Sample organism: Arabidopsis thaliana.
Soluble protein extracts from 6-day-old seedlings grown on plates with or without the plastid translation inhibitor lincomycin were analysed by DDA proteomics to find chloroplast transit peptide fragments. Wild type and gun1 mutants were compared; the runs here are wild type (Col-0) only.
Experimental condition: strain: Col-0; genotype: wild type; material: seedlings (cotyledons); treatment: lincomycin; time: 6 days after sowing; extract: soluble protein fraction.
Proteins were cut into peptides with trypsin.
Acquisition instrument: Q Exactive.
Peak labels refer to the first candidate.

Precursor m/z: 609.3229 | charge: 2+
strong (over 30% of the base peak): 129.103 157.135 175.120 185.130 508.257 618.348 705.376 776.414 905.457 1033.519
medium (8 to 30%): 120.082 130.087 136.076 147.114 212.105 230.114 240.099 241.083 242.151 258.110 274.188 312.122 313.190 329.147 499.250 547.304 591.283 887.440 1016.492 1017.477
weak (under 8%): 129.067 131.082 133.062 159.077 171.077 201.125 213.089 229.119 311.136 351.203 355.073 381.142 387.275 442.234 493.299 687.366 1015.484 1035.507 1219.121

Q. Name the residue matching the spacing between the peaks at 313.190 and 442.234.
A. The gap is 129.044, which matches glutamate (E), residue mass 129.043.

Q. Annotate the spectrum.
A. y1 +R at 175.120; y2 +V at 274.188; y3 +I at 387.275; y4 +C(+57.02) at 547.304; y5 +A at 618.348; y6 +S at 705.376; y7 +A at 776.414; y8 +E at 905.457; y9 +Q at 1033.519; b2 +AI at 185.130; b3 +Q at 313.190; b4 +E at 442.234; y6-H2O at 687.366; y8-H2O at 887.440; y9-NH3 at 1016.492; y9-H2O(2+) at 508.257; a2 at 157.135; int(AS-CO) at 131.082; int(AS) at 159.077; int(ASA-H2O) at 212.105; int(ASA) at 230.114; int(QE-H2O) at 240.099; int(IQ) at 242.151; int(QE) at 258.110; int(QEA-H2O) at 311.136; int(QEA) at 329.147

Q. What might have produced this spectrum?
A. AIQEASAC(+57.02)IVR
Conf.: 99%